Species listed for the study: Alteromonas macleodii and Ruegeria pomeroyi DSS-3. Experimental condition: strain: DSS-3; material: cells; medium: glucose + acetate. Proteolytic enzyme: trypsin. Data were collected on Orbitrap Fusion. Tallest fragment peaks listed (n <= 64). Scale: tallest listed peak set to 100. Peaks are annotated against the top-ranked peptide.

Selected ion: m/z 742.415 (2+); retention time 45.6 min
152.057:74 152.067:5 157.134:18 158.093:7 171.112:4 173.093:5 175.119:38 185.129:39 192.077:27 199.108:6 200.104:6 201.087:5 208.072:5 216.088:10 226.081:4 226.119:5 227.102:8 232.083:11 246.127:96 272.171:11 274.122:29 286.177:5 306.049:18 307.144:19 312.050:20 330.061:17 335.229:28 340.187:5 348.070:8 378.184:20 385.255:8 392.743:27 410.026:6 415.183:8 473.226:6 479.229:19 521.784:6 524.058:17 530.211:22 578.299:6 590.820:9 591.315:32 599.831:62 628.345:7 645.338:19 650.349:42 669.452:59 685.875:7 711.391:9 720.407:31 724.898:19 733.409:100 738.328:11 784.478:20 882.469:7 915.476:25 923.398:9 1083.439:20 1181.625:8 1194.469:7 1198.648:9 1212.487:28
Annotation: {"y1 +R": 175.119, "y2 +P": 272.171, "y3 +L": 385.255, "y5 +KR": 669.452, "y6 +D": 784.478, "y6^2+": 392.743, "y10": 1198.648, "y10^2+": 599.831, "y11^2+ +T": 650.349, "y12^2+ +A": 685.875, "b2 +LA": 185.129, "b3 +T": 286.177, "y1-17": 158.093, "y10-17": 1181.625, "y10-18^2+": 590.820, "y10-17^2+": 591.315, "a2": 157.134, "p-18^2+": 733.409, "internal TP-28": 171.112, "internal AT": 173.093, "internal TP": 199.108, "internal PTTD": 415.183, "internal PTTDD": 530.211}
Peptide: LATPTTDDKRLPR, 0.99
Modified residues: none | Elemental formula: C63H110N20O21 | Calculated mass: 1482.8154 Da | Share of listed intensity explained: 45% | Cleavages seen: 8 of 12 | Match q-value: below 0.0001 | From protein: Tryptophan synthase alpha chain (trpA, Q5LV87) | Protein positions: 153-165 | Protein's organism: Ruegeria pomeroyi
Probably mixed in: C(cam)IEC(cam)NAC(cam)VTAC(cam)K, charge 2, m/z 743.30; its peaks: b2 274.122, y2 307.144, y3 378.184, y4 479.229, y5 578.299, y6 738.328, y9 1083.439, y10 1212.487